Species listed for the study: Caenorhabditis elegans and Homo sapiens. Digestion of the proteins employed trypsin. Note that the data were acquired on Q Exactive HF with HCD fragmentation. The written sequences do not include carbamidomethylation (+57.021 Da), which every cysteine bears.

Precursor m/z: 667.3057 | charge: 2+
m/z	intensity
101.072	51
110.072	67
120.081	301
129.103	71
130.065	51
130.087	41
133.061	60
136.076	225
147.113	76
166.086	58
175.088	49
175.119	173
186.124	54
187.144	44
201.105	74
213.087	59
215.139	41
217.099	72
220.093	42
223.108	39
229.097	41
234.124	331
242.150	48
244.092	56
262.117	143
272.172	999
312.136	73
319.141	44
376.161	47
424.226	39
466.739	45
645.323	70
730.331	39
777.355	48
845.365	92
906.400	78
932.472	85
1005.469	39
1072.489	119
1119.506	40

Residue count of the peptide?
Peptide length = 12 residues.

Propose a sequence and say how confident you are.
NFGGIDVDEDPR
Chance of being right: 99%

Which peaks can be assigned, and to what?
immonium F 120.081, y1 175.119, int. DP 213.087, a2 234.124, b2 262.117, y2 272.172, b3 319.141, b4 376.161, y6 730.331, y7 845.365, y10 1072.489

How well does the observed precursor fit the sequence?
The calculated m/z comes out at 667.3046, for an error of +1.7 ppm.

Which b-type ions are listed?
b2, b3 and b4.

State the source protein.
COP9 signalosome complex subunit 1 (csn-1, Q9GS00, Caenorhabditis elegans), residues 557 to 568.